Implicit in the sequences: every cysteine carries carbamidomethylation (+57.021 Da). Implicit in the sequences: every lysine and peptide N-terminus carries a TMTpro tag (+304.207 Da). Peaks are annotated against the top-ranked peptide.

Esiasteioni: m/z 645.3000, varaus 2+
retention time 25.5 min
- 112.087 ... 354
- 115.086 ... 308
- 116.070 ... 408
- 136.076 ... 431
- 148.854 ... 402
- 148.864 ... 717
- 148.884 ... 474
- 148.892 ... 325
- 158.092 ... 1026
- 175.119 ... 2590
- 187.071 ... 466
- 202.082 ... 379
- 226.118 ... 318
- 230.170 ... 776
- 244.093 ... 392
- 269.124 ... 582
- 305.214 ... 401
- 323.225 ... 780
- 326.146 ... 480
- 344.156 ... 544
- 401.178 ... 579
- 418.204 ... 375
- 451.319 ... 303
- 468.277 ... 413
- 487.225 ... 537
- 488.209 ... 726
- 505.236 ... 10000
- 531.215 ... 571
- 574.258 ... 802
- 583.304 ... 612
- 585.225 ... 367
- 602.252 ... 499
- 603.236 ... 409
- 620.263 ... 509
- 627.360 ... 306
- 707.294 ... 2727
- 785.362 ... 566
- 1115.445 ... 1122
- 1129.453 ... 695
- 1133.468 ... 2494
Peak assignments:
y1	175.119
y4	418.204
y5	505.236
y6	620.263
y7	707.294
b1	468.277
b2	583.304
b4	785.362
y1-NH3	158.092
y3-NH3	344.156
y4-NH3	401.178
y5-H2O	487.225
y5-NH3	488.209
y6-H2O	602.252
y6-NH3	603.236
int. GE	187.071
int. SGG	202.082
int. GGE	244.093
immonium R-NH3	112.087
immonium Y	136.076
whole tag	305.214
Peptide candidates:
1. YDSN(deam)SGGER (near certain, 99%)
Modifications: deamidation on N4
Formula: C46[13C]7H81N13[15N]2O22
Monoisotopic mass: 1288.5856 Da
Error: -0.1 ppm
Protein's organism: Mus musculus
Measured neutral mass: 1288.585 Da
Order not shown by the fragments: G6-E8

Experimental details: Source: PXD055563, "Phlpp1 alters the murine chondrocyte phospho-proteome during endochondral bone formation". The sample derives from Mus musculus. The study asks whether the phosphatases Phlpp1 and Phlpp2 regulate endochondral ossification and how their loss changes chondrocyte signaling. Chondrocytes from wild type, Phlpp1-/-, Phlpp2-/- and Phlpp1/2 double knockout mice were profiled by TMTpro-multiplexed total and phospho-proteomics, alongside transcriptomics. The sample: material: chondrocytes; extract: total protein (unenriched); fraction: 08. The digest was prepared with trypsin. Mass spectrometer: Orbitrap Fusion Lumos.